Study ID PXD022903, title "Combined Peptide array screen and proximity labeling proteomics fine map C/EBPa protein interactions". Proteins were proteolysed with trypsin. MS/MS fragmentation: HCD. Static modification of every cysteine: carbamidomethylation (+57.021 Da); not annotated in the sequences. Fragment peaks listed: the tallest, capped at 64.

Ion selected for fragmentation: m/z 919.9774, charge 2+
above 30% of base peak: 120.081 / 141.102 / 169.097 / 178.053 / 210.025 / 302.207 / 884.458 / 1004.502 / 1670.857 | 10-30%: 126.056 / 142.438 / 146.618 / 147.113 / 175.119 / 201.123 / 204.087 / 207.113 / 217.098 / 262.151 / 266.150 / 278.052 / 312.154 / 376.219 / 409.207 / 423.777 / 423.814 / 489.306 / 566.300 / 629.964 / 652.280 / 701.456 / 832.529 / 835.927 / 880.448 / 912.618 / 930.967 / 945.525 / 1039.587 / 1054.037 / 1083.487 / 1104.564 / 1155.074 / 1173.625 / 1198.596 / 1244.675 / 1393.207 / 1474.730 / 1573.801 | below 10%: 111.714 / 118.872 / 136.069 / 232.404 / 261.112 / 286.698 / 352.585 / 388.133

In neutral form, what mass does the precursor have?
M = (m/z − 1.00728) × 2 = 1837.940 Da.

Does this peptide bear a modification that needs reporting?
No.

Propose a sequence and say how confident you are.
APPVDDAEVDELVLQTK
Reliability: 99%

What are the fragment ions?
141.102 a2, 147.113 y1, 169.097 b2, 266.150 b3, 312.154 int PVD, 376.219 y3, 409.207 int PPVD, 489.306 y4, 701.456 y6, 835.927 y15++, 884.458 y16++, 945.525 y8, 1244.675 y11, 1474.730 y13, 1573.801 y14, 1670.857 y15

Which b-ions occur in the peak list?
b2 and b3.